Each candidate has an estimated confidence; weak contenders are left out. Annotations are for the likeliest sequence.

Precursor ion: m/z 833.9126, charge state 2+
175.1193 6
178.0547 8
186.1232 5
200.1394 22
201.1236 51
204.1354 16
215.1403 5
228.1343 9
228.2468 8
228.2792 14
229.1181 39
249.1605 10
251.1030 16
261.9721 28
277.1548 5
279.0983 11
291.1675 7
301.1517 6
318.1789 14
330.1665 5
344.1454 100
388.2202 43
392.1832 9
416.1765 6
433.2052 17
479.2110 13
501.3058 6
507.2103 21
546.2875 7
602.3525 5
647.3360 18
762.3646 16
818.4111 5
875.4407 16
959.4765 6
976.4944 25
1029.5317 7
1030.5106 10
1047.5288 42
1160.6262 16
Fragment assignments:
mz,ion
204.1354,y2
318.1789,y3
433.2052,y4
546.2875,y5
647.3360,y6
762.3646,y7
875.4407,y8
976.4944,y9
1047.5288,y10
1160.6262,y11
229.1181,b2
344.1454,b3
507.2103,b4
186.1232,y2-H2O
301.1517,y3-NH3
416.1765,y4-NH3
959.4765,y9-NH3
1029.5317,y10-H2O
1030.5106,y10-NH3
201.1236,a2
479.2110,a4
215.1403,internal TL
249.1605,internal YI-CO
251.1030,internal DY-CO
277.1548,internal YI
279.0983,internal DY
330.1665,internal TLD
392.1832,internal LDY
Assignment: DLDYIATLDTLDNGK (prob. 99%)
Mods: none
Intensity explained: 76%
Residues the ladder does not order: D1-L2, G14-K15

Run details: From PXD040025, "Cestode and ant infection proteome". Species: Temnothorax nylanderi. Proteins were subjected to digestion with trypsin. How were the spectra acquired? On Q Exactive HF, using HCD.